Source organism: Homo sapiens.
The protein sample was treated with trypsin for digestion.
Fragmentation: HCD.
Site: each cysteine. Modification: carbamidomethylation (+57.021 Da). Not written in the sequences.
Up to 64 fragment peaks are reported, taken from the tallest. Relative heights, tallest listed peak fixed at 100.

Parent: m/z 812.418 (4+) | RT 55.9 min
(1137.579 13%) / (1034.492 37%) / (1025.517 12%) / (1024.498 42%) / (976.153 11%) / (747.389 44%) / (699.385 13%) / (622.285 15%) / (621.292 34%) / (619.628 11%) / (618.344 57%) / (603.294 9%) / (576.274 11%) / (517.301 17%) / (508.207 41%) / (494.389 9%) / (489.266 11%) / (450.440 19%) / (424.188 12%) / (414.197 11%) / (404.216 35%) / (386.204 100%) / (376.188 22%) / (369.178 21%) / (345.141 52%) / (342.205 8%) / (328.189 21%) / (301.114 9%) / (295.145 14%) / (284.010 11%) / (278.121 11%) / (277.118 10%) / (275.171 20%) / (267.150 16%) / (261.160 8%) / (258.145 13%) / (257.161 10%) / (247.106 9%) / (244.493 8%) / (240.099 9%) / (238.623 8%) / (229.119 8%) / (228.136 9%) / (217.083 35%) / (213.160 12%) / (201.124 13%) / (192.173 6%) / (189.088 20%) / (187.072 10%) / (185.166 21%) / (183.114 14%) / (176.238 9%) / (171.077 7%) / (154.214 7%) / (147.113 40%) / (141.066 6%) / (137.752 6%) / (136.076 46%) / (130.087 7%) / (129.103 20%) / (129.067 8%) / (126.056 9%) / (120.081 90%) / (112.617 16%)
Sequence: SEQYIGENILVLDIFFEVLNYETIEQK, probability 0.99
PTMs: none; Calculated mass: 3245.6384 Da; Intensity explained: 77%; Cleavages seen: 13 of 26; Neutral mass: 3245.643 Da
Fragment ions: y1 +K = 147.11 | y2 +Q = 275.17 | y3 +E = 404.22 | y4 +I = 517.30 | y5 +T = 618.34 | y6 +E = 747.39 | y8 +NY = 1024.50 | y9 +L = 1137.58 | b2 +SE = 217.08 | b3 +Q = 345.14 | b4 +Y = 508.21 | b5 +I = 621.29 | b9 = 1034.49 | y1-18 = 129.10 | y1-17 = 130.09 | y2-18 = 257.16 | y2-17 = 258.15 | y3-18 = 386.20 | a2 = 189.09 | int LV-28 = 185.17 | int GE = 187.07 | int LD-28 = 201.12 | int LV = 213.16 | int NI = 228.14 | int LD = 229.12 | int IF = 261.16 | int FF-28 = 267.15 | int FE = 277.12 | int FF = 295.15 | int GEN = 301.11 | int VLD = 328.19 | int LDI = 342.21 | int DIF = 376.19 | int IGEN = 414.20 | int FFE = 424.19 | immonium F = 120.08 | immonium Y = 136.08